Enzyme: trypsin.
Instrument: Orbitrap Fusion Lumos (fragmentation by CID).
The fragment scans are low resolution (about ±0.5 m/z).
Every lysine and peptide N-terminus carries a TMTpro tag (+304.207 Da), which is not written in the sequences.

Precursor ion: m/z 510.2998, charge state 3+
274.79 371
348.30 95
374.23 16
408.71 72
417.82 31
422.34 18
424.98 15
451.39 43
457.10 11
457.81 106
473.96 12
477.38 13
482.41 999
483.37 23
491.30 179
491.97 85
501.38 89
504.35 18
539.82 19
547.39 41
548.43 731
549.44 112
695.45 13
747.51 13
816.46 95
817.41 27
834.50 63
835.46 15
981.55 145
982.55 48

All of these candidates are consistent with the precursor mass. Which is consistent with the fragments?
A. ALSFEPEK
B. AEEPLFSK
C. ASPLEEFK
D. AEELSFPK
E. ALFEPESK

The peptide is AEELSFPK (D). Count the b and y ions that match: 2 for A, 1 for B, 1 for C, 8 for D and 1 for E.

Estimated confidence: almost certain, 98%
Fragment matches:
- y1+ +K, 451.39
- y2+ +P, 548.43
- y2++, 274.79
- b4+, 747.51
- b5+ +S, 834.50
- b5++, 417.82
- b6+ +F, 981.55
- b6++, 491.30
- b5-H2O+, 816.46
- b5-H2O++, 408.71
- b6-H2O++, 482.41
- a1+ or y3++, 348.30
- y2+ isotope, 549.44
- b5-H2O+ isotope, 817.41
- b5+ isotope, 835.46
- b6+ isotope, 982.55